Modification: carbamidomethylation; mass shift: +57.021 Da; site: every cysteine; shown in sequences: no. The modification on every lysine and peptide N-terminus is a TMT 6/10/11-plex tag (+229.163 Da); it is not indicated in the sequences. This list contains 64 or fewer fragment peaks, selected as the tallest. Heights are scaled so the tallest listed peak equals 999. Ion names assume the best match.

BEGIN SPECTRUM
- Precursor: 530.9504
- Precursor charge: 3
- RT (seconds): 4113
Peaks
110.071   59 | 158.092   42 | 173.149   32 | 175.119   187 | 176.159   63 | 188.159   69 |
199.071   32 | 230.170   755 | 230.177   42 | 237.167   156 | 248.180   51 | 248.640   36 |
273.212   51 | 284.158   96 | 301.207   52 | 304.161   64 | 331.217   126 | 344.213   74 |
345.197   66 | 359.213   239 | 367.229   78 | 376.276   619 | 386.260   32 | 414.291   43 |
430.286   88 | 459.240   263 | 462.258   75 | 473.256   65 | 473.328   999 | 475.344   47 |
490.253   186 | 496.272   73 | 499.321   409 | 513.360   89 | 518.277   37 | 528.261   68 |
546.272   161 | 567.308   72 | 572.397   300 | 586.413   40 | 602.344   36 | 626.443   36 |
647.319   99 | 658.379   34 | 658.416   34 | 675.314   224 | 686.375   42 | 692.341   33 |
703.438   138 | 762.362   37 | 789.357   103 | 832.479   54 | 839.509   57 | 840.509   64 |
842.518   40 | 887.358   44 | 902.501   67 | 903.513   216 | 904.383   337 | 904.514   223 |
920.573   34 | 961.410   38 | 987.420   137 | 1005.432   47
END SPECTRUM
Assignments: [(376.276, "y1 +K"), (473.328, "y2 +P"), (237.167, "y2(2+)"), (586.413, "y3 +L"), (344.213, "b1 +N"), (459.240, "b2 +D"), (546.272, "b3 +S"), (675.314, "b4 +E"), (789.357, "b5 +N"), (904.383, "b6 +D"), (1005.432, "b7 +T"), (528.261, "b3-H2O"), (887.358, "b6-NH3"), (987.420, "b7-H2O"), (518.277, "a3"), (647.319, "a4"), (230.170, "tag ion")]
Candidate peptides: {"NDSENDTLPK": "confident"}
Mods: only the fixed ones | Chemical formula: C61[13C]8H113N15[15N]2O25 | Monoisotopic mass: 1589.8303 Da | Precursor mass error: -0.6 ppm | Bonds covered: 9 of 9 | Order not shown by the fragments: none

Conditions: The sample derives from Sus scrofa domesticus. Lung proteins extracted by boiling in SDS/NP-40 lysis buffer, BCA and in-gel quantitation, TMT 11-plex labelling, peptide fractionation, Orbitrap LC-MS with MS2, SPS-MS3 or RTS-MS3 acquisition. Sample details: material: lung tissue; tmt mix: control and hydrogen sulfide inhalation lung samples; fraction: fraction 4. Proteins were proteolysed with trypsin. Mass spectrometer: Orbitrap Fusion Lumos. Fragmentation method: HCD.